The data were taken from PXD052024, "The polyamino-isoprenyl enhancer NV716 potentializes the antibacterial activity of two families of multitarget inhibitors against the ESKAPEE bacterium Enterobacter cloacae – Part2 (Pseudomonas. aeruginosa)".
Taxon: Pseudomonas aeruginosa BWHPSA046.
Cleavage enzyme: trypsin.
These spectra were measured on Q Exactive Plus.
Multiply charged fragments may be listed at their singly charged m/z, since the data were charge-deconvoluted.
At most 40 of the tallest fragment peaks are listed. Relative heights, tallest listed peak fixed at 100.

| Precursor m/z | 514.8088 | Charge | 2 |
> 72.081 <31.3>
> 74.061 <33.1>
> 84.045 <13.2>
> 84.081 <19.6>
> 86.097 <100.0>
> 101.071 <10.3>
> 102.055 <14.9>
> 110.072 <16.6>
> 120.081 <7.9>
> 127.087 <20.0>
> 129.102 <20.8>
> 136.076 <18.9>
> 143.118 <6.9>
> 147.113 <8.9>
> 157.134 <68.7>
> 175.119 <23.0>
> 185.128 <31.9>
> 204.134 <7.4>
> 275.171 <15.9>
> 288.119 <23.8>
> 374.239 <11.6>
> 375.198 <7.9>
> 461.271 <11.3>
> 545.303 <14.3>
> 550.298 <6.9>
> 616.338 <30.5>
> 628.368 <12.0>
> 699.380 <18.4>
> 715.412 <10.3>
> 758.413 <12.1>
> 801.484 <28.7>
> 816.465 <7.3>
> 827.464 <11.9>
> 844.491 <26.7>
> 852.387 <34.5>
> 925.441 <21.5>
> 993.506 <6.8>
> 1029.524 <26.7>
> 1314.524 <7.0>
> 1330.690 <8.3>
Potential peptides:
- AIAEK(carb)VVAGK	fairly high
Modifications: carbamylation on K5
Molecular formula: C45H81N13O14
Error: +0.4 ppm
Intensity explained: 47%
Protein: Large ribosomal subunit protein uL1 (rplA, Q9HWC6)
Location: 10-19
Order not fixed by the main ion series: A1-I2, A3-V6
Ion assignments: immonium V = 72.081; immonium E-H2O = 84.045; immonium K-NH3 = 84.081; immonium L/I = 86.097; immonium E = 102.055; y1-H2O = 129.102; y1 = 147.113; a2 = 157.134; b2 = 185.128; y2 = 204.134; y3 = 275.171; y4 = 374.239; y8-NH3 = 827.464; y8 = 844.491